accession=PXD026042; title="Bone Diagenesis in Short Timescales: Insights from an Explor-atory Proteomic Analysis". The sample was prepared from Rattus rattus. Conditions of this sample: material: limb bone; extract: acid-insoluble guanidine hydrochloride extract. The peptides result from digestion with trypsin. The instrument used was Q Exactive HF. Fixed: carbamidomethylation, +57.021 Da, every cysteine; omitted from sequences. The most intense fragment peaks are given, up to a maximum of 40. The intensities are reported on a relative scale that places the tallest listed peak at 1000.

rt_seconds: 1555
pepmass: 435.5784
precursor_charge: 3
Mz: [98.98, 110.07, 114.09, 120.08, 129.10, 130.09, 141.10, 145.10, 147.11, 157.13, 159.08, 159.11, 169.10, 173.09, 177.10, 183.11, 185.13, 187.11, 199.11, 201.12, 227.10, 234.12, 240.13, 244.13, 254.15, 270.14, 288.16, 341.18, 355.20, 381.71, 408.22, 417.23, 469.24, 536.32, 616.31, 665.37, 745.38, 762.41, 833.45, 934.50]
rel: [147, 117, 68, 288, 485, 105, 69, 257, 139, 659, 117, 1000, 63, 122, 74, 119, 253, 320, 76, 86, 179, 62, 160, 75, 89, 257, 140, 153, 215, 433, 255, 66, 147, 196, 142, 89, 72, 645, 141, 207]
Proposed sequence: LASVTAPEKNFK (almost certain)
Molecular formula: C59H97N15O18 | Theoretical neutral mass: 1303.7136 Da | Precursor error: -0.2 ppm | Matched intensity: 90% | Cleavages seen: 8 of 11 | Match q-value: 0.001 | From protein: Alpha-2 antiplasmin (Serpinf1, Q68G45) | Protein positions: 126-137 | Specificity: one end was not made by the enzyme | Order taken from the database: L1-A2, S3-V4, N10-F11
Peaks accounted for:
int. SV-CO: 159.11
a(2): 157.13
y(6): 762.41
y(1)-H2O: 129.10
y(6)(2+): 381.71
int. SV: 187.11
immonium F: 120.08
int. TAP: 270.14
int. TA-CO: 145.10
y(3): 408.22
b(2): 185.13
int. PEK: 355.20
y(8): 934.50
y(4): 536.32
int. PE: 227.10
int. PEKN: 469.24
int. PEKNF: 616.31
y(7): 833.45
int. SVT: 288.16
y(1): 147.11
int. TA: 173.09
int. VT-H2O: 183.11
int. AS: 159.08
y(1)-NH3: 130.09
b(3)-H2O: 254.15
y(5): 665.37
int. VT: 201.12
int. PE-CO: 199.11
y(6)-NH3: 745.38
int. AP-CO: 141.10
y(7)(2+): 417.23
int. AP: 169.10